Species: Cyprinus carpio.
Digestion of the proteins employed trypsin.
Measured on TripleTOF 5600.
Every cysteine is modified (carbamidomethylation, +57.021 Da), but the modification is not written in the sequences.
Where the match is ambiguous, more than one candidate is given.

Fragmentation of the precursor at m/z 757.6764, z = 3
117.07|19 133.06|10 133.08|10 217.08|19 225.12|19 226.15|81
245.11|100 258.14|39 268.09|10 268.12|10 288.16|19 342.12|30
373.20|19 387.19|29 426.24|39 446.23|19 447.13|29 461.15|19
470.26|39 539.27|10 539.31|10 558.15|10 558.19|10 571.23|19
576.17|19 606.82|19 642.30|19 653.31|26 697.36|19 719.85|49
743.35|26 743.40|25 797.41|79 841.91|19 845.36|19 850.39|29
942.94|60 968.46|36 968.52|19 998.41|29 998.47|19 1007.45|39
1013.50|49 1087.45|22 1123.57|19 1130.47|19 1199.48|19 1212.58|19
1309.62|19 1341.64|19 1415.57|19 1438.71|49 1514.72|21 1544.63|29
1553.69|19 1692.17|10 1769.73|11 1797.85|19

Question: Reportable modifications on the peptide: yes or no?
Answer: None.

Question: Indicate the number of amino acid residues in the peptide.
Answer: The peptide is 21 residues long.

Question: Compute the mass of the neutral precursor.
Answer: 2270.007 Da = 3 × (m/z − 1.00728).

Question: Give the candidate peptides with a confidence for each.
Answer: SGIESDEDPEAKTDTPEPKPE [0.99]

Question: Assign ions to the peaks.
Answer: y2 (245.11); b3 (258.14); b4 (387.19); internal PEAK (426.24); internal KTDT (446.23); internal ESDE (461.15); y4 (470.26); b6-H2O (571.23); y11²⁺ (606.82); y13²⁺ (719.85); y7 (797.41); y15²⁺ (841.91); y17²⁺ (942.94); y18²⁺ (1007.45); y9 (1013.50); y10-H2O (1123.57); b11 (1130.47); y12 (1341.64); y13 (1438.71); y16 (1797.85)

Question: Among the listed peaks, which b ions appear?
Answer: b3, b4 and b11.

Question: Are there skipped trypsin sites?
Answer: The chain stayed uncut after K12, which makes 1.

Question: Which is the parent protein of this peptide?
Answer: Myosin-9 (A0A8C2I4M1), residues 1947 to 1967; number of other genes with the same peptide: 8.